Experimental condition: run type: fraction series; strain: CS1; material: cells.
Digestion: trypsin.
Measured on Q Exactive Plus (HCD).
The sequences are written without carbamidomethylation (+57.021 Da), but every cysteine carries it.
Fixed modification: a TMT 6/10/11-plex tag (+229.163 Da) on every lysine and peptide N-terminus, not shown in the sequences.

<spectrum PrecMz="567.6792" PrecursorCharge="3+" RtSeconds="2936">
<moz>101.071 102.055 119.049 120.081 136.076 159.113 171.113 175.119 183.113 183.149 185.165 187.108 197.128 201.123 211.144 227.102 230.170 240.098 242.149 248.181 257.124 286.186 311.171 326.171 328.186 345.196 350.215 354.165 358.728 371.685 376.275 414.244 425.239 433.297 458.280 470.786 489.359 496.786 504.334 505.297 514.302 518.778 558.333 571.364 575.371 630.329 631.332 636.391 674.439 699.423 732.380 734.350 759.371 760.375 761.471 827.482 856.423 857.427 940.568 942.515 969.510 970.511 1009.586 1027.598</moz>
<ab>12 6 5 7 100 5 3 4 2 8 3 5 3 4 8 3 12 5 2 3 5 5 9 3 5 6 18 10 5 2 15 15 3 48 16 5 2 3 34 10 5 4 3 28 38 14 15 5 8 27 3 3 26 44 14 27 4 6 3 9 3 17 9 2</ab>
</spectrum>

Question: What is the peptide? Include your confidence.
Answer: {"DLLQQISVAAGK": "90%"}

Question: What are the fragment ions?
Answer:
101.07 immonium Q
230.17 tag ion
242.15 int. VAA
345.20 b1
376.28 y1
433.30 y2
458.28 b2
504.33 y3
571.36 b3
575.37 y4
674.44 y5
699.42 b4
761.47 y6
827.48 b5
940.57 b6
1009.59 b7-H2O
1027.60 b7

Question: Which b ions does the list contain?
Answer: b1, b2, b3, b4, b5, b6 and b7.

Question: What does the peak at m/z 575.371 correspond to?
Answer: m/z 575.371: y4, the last 4 residues (AAGK), charge 1+.

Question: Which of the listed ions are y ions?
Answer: y1, y2, y3, y4, y5 and y6.